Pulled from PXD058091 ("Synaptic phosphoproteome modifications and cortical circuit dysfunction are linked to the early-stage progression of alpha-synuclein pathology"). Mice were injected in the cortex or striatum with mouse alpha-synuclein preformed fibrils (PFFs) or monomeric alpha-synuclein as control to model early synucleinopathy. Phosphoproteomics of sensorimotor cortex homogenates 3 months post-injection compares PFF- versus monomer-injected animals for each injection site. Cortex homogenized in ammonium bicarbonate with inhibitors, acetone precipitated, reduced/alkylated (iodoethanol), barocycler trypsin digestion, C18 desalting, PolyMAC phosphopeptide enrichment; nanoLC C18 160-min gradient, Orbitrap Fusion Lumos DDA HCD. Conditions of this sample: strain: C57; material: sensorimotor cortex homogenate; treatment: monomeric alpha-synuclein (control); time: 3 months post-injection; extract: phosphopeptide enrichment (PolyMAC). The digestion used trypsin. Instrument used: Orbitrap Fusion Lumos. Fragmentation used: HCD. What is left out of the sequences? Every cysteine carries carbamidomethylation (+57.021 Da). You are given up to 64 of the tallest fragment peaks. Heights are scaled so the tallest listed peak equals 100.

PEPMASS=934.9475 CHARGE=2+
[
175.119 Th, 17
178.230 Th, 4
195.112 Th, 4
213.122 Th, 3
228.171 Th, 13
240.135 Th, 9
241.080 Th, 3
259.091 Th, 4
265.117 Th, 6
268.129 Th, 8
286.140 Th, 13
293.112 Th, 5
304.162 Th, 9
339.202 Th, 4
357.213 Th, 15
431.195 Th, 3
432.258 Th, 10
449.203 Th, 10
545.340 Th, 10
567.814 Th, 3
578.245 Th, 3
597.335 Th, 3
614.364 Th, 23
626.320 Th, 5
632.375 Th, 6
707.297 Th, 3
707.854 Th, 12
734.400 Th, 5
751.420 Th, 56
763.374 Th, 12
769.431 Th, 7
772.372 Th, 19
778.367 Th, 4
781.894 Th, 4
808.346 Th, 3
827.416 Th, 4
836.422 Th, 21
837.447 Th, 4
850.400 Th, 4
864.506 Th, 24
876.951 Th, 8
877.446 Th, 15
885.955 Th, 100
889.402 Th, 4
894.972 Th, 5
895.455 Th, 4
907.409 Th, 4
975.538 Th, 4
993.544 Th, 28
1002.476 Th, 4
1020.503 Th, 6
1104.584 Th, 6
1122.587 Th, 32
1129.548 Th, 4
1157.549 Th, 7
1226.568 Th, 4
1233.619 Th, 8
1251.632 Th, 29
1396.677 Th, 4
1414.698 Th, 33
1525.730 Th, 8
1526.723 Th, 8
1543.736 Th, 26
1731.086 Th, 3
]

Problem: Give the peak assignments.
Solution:
mz,ion
175.12,y1
304.16,y2
432.26,y3
545.34,y4
228.17,b2
357.21,b3
778.37,b6
907.41,b7
1020.50,b8
1157.55,b9
614.36,y5-H3PO4
751.42,y6-H3PO4
864.51,y7-H3PO4
993.54,y8-H3PO4
1122.59,y9-H3PO4
1251.63,y10-H3PO4
626.32,y10-H3PO4 2+
1414.70,y11-H3PO4
707.85,y11-H3PO4 2+
1543.74,y12-H3PO4
772.37,y12-H3PO4 2+
836.42,y13-H3PO4 2+
339.20,b3-H2O
889.40,b7-H2O
1002.48,b8-H2O
1226.57,b10-H3PO4
1129.55,a9
885.96,p-H3PO4 2+
241.08,int EE-H2O
259.09,int EE
265.12,int EY-CO
293.11,int EY

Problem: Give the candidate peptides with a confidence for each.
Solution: VKEYEEEIHS[+79.9663]LKER
Conf.: secure, 99%

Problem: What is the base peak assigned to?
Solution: Peak m/z 885.955 -> p-H3PO4 2+: the whole peptide after loss of phosphoric acid.

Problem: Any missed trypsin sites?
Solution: No cut occurred after K2 and K12, so the count is 2.